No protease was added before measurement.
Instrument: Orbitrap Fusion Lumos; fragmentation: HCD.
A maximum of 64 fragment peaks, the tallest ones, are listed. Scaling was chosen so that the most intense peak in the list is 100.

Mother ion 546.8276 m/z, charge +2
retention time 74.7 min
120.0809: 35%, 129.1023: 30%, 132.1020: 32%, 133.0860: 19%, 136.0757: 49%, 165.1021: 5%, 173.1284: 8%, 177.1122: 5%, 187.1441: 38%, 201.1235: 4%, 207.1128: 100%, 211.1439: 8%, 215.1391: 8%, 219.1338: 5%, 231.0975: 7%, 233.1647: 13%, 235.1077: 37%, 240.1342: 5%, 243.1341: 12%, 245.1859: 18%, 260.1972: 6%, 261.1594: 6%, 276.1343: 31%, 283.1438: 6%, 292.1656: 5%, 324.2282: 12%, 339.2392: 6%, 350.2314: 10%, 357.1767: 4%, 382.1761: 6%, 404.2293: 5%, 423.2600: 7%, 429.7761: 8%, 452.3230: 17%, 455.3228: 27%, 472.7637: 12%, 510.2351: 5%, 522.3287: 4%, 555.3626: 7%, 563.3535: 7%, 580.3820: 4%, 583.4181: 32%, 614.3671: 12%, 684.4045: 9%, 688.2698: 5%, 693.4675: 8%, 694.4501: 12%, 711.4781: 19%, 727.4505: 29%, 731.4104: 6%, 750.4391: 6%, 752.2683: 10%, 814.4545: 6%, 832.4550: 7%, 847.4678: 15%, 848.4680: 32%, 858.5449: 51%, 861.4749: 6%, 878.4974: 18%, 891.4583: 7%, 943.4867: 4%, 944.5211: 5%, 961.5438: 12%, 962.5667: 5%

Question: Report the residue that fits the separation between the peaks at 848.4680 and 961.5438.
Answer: It works out to 113.0758, which fits leucine or isoleucine (L/I) (residue mass 113.0841).

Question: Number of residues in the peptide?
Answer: 9 amino acid residues.

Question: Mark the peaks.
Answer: 120.0809 -> imm(F) | 132.1020 -> y1 | 136.0757 -> imm(Y) | 207.1128 -> a2 | 211.1439 -> internal PL | 235.1077 -> b2 | 245.1859 -> y2 | 276.1343 -> internal FQ | 324.2282 -> internal PLL | 339.2392 -> internal KPL | 382.1761 -> b3 | 404.2293 -> internal FQK | 429.7761 -> y7^2+ | 452.3230 -> internal KPLL | 455.3228 -> y4 | 472.7637 -> b8-17^2+ | 510.2351 -> b4 | 583.4181 -> y5 | 694.4501 -> y6-17 | 711.4781 -> y6 | 848.4680 -> b7 | 858.5449 -> y7 | 944.5211 -> b8-17 | 961.5438 -> b8

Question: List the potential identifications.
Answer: AYFQKPLLL (confident, 99%)